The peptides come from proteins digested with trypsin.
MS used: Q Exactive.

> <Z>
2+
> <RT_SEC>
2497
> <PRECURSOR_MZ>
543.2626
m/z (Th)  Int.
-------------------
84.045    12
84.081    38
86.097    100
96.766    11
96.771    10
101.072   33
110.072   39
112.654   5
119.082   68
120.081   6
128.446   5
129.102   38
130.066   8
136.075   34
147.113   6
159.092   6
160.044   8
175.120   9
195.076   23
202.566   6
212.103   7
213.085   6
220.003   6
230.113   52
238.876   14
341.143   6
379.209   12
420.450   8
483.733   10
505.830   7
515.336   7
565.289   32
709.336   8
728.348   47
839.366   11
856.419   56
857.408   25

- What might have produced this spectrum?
  TQQYWGRF
Confidence in the match: secure

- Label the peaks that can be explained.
  84.045 (imm. Q-NH3), 101.072 (imm. Q), 120.081 (imm. F), 136.075 (imm. Y), 159.092 (imm. W), 212.103 (b2-H2O), 213.085 (b2-NH3), 230.113 (b2), 341.143 (b3-NH3), 379.209 (y3), 565.289 (y4), 728.348 (y5), 856.419 (y6)